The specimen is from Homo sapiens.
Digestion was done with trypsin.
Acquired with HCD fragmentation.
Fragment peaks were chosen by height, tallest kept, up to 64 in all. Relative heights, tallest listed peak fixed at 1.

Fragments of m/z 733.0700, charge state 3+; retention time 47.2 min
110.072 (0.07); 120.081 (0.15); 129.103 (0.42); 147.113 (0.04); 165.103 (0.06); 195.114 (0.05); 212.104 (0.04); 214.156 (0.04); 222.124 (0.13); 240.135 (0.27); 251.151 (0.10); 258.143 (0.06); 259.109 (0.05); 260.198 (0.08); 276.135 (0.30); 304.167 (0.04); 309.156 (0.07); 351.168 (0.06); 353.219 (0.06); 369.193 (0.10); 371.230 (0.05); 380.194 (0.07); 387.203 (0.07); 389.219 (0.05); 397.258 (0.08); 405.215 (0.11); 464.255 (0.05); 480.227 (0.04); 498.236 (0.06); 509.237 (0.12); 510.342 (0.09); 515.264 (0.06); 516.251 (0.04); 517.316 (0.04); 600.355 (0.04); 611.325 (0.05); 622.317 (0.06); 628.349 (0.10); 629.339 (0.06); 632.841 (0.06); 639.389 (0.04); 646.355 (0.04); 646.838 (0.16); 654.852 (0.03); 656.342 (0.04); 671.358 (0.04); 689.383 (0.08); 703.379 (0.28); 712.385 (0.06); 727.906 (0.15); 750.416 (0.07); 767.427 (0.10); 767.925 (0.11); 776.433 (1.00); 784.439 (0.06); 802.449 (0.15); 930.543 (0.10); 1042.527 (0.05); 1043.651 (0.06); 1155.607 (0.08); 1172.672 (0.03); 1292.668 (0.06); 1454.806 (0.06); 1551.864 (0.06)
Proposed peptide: EKFQIPPNAELKYELHLK
Certainty: 0.99
Monoisotopic mass: 2196.1943 Da; Mass error: -2.8 ppm; Share of listed intensity explained: 72%; Protein match: Peptidyl-prolyl cis-trans isomerase FKBP4 (FKBP4, Q02790); Taxon: Homo sapiens; Observed mass: 2196.188 Da; Residues the ladder does not order: E1-K2, Q4-I5, P7-A9, E10-L11
Peaks accounted for: {"y1": 147.113, "y2": 260.198, "y3": 397.258, "y4": 510.342, "y5": 639.389, "y6": 802.449, "y7": 930.543, "y9": 1172.672, "y12": 1454.806, "y12²⁺": 727.906, "y13": 1551.864, "y13²⁺": 776.433, "b2": 258.143, "b3": 405.215, "b5": 646.355, "y1-H2O": 129.103, "y6-H2O": 784.439, "y13-H2O²⁺": 767.427, "y13-NH3²⁺": 767.925, "b2-H2O": 240.135, "b3-H2O": 387.203, "b4-H2O": 515.264, "b4-NH3": 516.251, "b5-H2O": 628.349, "b12-H2O²⁺": 689.383, "internal PP": 195.114, "internal PN": 212.104, "internal LH": 251.151, "internal FQ": 276.135, "internal PPN": 309.156, "internal ELK-H2O": 353.219, "internal ELK": 371.230, "internal ELH": 380.194, "internal FQI": 389.219, "internal PPNAE": 509.237, "internal KFQI": 517.316, "internal PPNAEL": 622.317, "Imm-H": 110.072, "Imm-F": 120.081}